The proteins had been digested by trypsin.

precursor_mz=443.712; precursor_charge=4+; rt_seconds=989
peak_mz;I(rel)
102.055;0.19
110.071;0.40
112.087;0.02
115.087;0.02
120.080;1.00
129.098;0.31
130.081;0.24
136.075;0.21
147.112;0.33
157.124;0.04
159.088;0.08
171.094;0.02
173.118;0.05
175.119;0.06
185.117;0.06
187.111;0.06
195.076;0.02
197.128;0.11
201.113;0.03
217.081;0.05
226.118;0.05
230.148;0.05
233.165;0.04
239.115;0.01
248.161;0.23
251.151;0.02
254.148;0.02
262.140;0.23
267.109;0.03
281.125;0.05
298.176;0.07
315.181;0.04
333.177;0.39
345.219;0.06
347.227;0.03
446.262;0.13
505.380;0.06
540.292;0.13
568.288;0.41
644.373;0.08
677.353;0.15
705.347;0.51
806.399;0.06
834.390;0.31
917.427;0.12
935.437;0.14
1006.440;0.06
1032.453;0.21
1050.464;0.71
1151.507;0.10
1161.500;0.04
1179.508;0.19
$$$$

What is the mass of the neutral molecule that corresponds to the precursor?
1770.819 Da; that is (m/z − 1.00728) times 4.

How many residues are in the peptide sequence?
It has 14 residues.

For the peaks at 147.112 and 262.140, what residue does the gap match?
The interval measures 115.028 and matches aspartate (D), residue mass 115.027.

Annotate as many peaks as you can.
  147.112 y(1)
  262.140 y(2)
  333.177 y(3)
  446.262 y(4)
  568.288 b(4)
  705.347 b(5)
  834.390 b(6)
  935.437 b(7)
  1050.464 b(8)
  1179.508 b(9)
  917.427 b(7)-H2O
  1032.453 b(8)-H2O
  1161.500 b(9)-H2O
  540.292 a(4)
  677.353 a(5)
  806.399 a(6)
  1151.507 a(9)
  217.081 internal TD
  239.115 internal HE-CO
  267.109 internal HE
  102.055 immonium E
  110.071 immonium H
  112.087 immonium R-NH3
  120.080 immonium F
  136.075 immonium Y

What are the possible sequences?
RTYFHETDEFIADK
Probability correct: 0.99